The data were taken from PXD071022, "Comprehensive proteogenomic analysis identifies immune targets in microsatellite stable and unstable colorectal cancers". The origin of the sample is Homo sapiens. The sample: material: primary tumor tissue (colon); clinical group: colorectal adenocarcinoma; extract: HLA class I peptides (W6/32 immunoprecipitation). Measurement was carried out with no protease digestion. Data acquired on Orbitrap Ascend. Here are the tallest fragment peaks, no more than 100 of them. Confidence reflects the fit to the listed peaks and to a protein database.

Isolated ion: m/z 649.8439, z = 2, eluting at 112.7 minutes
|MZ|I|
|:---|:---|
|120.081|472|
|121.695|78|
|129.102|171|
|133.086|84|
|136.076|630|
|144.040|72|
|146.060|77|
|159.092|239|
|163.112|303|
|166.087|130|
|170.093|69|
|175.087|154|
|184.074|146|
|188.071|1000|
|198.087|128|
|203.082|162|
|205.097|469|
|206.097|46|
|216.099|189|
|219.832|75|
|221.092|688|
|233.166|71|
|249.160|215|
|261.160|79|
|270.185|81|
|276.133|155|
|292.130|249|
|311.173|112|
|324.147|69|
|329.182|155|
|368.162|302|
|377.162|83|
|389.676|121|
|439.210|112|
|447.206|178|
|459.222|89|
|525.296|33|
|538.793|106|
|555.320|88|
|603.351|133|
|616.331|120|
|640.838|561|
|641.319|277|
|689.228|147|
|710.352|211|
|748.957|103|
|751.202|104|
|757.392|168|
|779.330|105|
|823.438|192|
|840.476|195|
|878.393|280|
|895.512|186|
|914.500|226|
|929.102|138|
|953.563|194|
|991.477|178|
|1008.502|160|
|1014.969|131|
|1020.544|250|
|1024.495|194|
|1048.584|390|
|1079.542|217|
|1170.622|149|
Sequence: QSLFLDKVYW (near certain)
Elemental formula: C64H91N13O16 | Theoretical neutral mass: 1297.6707 Da | Bonds covered: 7 of 9 | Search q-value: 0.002 | Precursor neutral mass: 1297.673 Da | Stretches of unproven order: D6-V8
Peak labels: Imm-F at 120.081 | Imm-Y at 136.076 | Imm-W at 159.092 | b2-H2O at 198.087 | y1 at 205.097 | b2 at 216.099 | b3-H2O at 311.173 | b3 at 329.182 | y2 at 368.162 | b4-NH3 at 459.222 | b9-H2O++ at 538.793 | p-H2O++ at 640.838 | y5 at 710.352 | y6 at 823.438 | b8-NH3 at 914.500 | y9 at 1170.622